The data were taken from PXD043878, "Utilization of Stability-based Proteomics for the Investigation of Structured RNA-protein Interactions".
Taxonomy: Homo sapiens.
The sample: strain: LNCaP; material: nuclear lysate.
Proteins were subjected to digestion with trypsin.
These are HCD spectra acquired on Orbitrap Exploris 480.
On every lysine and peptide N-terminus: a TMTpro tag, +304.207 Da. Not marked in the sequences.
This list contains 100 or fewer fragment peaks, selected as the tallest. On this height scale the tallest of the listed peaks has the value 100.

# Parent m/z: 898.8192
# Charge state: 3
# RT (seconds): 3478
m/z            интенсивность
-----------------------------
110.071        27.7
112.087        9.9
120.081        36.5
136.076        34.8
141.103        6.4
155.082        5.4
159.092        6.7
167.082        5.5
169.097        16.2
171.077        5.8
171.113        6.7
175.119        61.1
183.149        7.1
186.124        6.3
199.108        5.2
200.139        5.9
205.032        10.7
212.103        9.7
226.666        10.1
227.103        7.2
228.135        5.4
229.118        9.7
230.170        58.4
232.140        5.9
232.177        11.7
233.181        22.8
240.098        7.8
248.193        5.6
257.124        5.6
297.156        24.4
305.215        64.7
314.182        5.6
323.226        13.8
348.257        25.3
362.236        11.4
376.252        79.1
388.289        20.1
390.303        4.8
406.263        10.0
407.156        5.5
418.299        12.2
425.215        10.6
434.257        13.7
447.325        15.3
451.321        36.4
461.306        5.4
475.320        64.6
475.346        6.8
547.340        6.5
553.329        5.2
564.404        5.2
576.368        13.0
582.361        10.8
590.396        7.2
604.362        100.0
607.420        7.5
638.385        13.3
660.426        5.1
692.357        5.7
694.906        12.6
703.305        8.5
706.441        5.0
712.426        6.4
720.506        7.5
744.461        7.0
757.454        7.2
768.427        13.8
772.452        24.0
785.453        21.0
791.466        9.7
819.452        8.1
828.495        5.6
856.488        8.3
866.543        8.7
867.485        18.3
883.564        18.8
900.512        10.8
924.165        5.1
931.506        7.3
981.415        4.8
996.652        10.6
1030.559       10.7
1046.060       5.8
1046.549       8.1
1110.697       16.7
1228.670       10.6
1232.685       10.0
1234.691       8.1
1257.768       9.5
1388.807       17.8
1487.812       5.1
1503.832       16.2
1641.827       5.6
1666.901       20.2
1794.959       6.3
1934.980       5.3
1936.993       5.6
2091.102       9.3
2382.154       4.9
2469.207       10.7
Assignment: AVEPAQQYDMFNIYIKR (99%)
Modifications: only the fixed ones
Molecular formula: C111[13C]14H194N26[15N]4O33S
Calculated monoisotopic mass: 2693.4496 Da
Precursor mass error: -5.1 ppm
Explained intensity: 58%
Protein: Pre-mRNA-splicing factor SYF1 (XAB2, Q9HCS7)
Protein positions: 622-638
Measured neutral mass: 2693.436 Da
Stretches of unproven order: P4-A5
Peak annotations:
112.087 → immonium R-NH3
120.081 → immonium F
136.076 → immonium Y
141.103 → internal PA-CO
169.097 → internal PA
175.119 → y1
199.108 → internal EP-CO
200.139 → internal NI-CO
227.103 → internal EP
228.135 → internal NI
229.118 → internal VE
257.124 → internal QQ
297.156 → internal PAQ
305.215 → whole tag
348.257 → a1
376.252 → b1
407.156 → internal QYD
425.215 → internal PAQQ
447.325 → a2
475.320 → b2
547.340 → y6-NH3++
576.368 → a3
590.396 → y2-NH3
604.362 → b3
607.420 → y2
694.906 → y8++
703.305 → internal PAQQYD
720.506 → y3
744.461 → a5
772.452 → b5
866.543 → y4-NH3
883.564 → y4
900.512 → b6
996.652 → y5
1046.060 → y14++
1110.697 → y6
1257.768 → y7
1388.807 → y8
1503.832 → y9
1666.901 → y10
1794.959 → y11
2091.102 → y14